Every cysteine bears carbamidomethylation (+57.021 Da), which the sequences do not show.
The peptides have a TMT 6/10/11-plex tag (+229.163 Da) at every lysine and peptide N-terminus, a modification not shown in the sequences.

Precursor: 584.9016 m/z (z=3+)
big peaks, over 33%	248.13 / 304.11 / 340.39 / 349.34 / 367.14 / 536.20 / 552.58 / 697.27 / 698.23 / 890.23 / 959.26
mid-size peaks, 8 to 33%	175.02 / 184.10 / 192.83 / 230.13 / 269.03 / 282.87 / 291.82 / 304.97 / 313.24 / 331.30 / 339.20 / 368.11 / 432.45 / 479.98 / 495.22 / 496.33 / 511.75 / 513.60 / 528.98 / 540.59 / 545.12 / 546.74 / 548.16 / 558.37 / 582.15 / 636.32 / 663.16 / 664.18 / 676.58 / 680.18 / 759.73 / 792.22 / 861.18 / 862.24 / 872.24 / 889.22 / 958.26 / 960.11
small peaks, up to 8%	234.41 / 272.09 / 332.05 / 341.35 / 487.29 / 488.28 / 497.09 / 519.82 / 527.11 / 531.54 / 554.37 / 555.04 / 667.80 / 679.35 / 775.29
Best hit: HQSDPS(+79.97)EDEDER (secure, 99%)
Precursor mass error: -0.5 ppm
Backbone bonds with an ion: 11 of 11
Residues the ladder does not order: none
Ions assigned:
349.34: b4^2
304.11: y2
697.27: b4
959.26: y7
367.14: b1
552.58: precursor-H3PO4^3
248.13: b2^2
663.16: y5
548.16: y4
291.82: b3^2
175.02: y1
368.11: b1 iso1
479.98: y7^2 or y8-H3PO4^2
495.22: b2
432.45: b6-H3PO4^2
582.15: b3
339.20: a1
184.10: b1^2
960.11: y7 iso1
792.22: y6
519.82: y8-H2O^2
679.35: b4-H2O
667.80: b9^2
332.05: y5^2
775.29: y6-NH3

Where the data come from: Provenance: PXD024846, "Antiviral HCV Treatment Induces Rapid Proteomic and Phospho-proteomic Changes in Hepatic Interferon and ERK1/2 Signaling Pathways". Origin (species): Homo sapiens. The sample: material: liver biopsy; clinical group: chronic hepatitis C virus infection; treatment: before and after direct-acting antiviral therapy mixed in TMT plex. The instrument in this experiment was Orbitrap Fusion. Fragment masses are of low resolution, good to about 0.5 m/z.